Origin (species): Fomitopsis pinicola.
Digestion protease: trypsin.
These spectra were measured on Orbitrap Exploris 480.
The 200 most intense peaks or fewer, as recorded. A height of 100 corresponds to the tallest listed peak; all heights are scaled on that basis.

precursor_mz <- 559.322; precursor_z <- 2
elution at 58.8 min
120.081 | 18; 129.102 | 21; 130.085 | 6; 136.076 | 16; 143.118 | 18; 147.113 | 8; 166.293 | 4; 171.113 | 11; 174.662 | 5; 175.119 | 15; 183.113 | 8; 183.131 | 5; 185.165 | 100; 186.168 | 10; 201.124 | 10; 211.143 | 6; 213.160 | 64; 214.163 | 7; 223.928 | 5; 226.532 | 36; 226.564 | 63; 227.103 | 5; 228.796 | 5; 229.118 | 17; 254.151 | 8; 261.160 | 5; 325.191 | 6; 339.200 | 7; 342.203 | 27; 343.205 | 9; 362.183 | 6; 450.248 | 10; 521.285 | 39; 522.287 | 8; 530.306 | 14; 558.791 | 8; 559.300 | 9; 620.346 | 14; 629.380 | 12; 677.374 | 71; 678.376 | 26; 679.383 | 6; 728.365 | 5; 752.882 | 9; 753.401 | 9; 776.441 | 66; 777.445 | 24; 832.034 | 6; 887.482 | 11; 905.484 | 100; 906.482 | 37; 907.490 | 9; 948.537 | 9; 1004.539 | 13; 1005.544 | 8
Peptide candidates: {"IVEVGVAAFGR": "99%"}
Modifications: none; Formula: C51H84N14O14; Theoretical neutral mass: 1116.6291 Da; Share of listed intensity explained: 69%; Bond coverage: 7 of 10; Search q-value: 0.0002
Assigned peaks: {"120.081": "imm(F)", "143.118": "int VA-CO", "171.113": "int VA", "175.119": "y1", "185.165": "a2", "186.168": "a2 isotope", "201.124": "int VE-CO", "213.160": "b2", "214.163": "b2 isotope", "229.118": "int VE", "342.203": "b3", "343.205": "b3 isotope", "362.183": "y3-NH3", "450.248": "y4", "521.285": "y5", "522.287": "y5 isotope", "620.346": "y6", "677.374": "y7", "678.376": "y7 isotope", "679.383": "y7 2nd isotope", "776.441": "y8", "777.445": "y8 isotope", "905.484": "y9", "906.482": "y9 isotope", "907.490": "y9 2nd isotope"}